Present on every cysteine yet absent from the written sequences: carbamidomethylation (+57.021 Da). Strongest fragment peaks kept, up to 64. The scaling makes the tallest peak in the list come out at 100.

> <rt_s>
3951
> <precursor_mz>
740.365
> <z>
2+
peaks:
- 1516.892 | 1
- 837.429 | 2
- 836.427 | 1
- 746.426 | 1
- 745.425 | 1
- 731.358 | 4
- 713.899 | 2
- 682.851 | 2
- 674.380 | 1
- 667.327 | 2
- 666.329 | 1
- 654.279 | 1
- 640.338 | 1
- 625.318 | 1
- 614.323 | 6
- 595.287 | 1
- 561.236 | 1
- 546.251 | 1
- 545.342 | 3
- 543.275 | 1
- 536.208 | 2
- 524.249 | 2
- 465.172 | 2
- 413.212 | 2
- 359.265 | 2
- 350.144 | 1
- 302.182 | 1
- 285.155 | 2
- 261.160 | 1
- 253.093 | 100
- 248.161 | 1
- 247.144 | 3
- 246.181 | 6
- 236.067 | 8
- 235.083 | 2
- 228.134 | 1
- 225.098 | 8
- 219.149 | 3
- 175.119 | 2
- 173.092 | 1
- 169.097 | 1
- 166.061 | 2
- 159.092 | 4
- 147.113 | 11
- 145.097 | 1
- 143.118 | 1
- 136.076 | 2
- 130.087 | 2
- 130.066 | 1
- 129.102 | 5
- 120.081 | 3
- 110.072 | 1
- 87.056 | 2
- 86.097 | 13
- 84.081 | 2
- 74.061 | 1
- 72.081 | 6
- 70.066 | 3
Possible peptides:
1. DHPDAAQAEWLVK - confident, 99%
Calculated monoisotopic mass: 1478.7154 Da
Cleavages seen: 11 of 12
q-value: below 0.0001
Protein match: Metallo-beta-lactamase (CNAG_01669, J9VUD5)
Species: Cryptococcus neoformans
Measured neutral mass: 1478.715 Da
Stretches of unproven order: A6-Q7
Annotated peaks: {"imm P": 70.066, "imm V": 72.081, "imm K-NH3": 84.081, "imm L/I": 86.097, "imm H": 110.072, "y1-H2O": 129.102, "y1-NH3": 130.087, "y1": 147.113, "imm W": 159.092, "a2": 225.098, "b2-H2O": 235.083, "y2": 246.181, "b2": 253.093, "b3": 350.144, "y3": 359.265, "b4": 465.172, "b5": 536.208, "y4": 545.342, "b10²⁺": 561.236, "y11²⁺": 614.323, "y5": 674.380, "y12²⁺": 682.851, "prec-H2O²⁺": 731.358, "y6": 745.425}

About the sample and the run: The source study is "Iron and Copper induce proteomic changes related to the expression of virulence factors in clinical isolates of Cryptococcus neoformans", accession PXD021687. Sample source (organism): Cryptococcus neoformans VNI. The sample: strain: clinical isolate 2807 (VNI); material: cytoplasmic protein extract of yeast cells; medium: minimal medium. The digestion used trypsin. Tandem mass spectra were obtained on Q Exactive HF.